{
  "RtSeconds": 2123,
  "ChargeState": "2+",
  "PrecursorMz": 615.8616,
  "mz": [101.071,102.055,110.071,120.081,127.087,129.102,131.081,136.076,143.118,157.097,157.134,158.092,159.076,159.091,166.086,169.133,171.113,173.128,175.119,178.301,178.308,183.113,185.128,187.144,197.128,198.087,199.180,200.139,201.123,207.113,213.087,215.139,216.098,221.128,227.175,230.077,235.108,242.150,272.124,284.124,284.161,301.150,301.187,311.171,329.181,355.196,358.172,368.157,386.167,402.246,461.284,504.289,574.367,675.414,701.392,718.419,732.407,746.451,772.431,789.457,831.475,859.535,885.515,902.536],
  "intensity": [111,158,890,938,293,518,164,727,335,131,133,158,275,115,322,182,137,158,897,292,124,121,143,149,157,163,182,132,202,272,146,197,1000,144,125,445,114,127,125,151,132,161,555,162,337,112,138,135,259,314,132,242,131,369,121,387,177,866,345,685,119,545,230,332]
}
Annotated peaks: y1 at 175.12 | y4 at 504.29 | y6 at 718.42 | y7 at 789.46 | y8 at 902.54 | b2 at 159.08 | b3 at 216.10 | b4 at 329.18 | y1-NH3 at 158.09 | y6-NH3 at 701.39 | y7-NH3 at 772.43 | b3-H2O at 198.09 | b4-H2O at 311.17 | a2 at 131.08 | a4 at 301.19 | internal-AGL at 242.15
Potential peptides:
1. SAGLIATIASK[+43.0058]R, 55%
Observed mass: 1229.709 Da

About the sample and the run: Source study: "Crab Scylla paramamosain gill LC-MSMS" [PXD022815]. The sample was sourced from Scylla paramamosain. Label-free proteomics of mud crab gills to study responses to low (5 ppt) and high (33 ppt) salinity compared with 25 ppt control, after 6 hours and 10 days of exposure. Three individuals per group were sampled. The digest was prepared with trypsin. These are HCD spectra acquired on Orbitrap Fusion Lumos.